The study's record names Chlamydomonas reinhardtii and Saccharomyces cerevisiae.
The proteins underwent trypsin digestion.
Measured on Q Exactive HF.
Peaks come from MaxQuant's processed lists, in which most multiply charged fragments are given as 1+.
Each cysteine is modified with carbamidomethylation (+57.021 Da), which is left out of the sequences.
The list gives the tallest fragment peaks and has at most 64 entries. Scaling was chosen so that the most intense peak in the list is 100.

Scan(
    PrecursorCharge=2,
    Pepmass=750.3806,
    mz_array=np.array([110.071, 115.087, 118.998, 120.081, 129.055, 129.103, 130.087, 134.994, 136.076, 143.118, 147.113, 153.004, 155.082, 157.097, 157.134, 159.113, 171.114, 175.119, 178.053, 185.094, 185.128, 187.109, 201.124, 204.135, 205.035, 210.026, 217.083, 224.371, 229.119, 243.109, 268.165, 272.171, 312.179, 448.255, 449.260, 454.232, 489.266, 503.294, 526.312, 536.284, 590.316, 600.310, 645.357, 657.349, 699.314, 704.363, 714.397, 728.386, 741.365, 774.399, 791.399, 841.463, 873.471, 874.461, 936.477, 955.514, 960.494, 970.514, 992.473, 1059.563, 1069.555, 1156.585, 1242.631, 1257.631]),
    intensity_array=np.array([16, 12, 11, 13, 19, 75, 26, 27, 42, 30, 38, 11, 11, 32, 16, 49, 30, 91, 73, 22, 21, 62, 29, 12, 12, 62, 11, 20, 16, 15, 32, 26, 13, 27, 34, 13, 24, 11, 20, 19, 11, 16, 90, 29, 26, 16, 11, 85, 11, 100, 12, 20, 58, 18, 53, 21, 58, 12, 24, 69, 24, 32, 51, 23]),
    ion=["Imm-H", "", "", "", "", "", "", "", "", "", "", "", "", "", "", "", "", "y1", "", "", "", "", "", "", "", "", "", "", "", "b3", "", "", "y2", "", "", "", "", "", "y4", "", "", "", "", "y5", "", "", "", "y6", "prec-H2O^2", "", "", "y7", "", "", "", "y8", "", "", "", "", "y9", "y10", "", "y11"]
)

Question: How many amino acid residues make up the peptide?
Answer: The peptide is 14 residues long.

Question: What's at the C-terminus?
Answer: Arginine, i.e. R.

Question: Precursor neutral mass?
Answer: 1498.747 Da; that is (m/z − 1.00728) times 2.

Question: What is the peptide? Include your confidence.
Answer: GGQTSNNIAMTLHR [highly likely]

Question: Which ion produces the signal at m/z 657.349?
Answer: For m/z 657.349, the assignment is y5: the last 5 residues (MTLHR), charge 1+.

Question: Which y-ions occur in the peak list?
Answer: y1, y2, y4, y5, y6, y7, y8, y9, y10 and y11.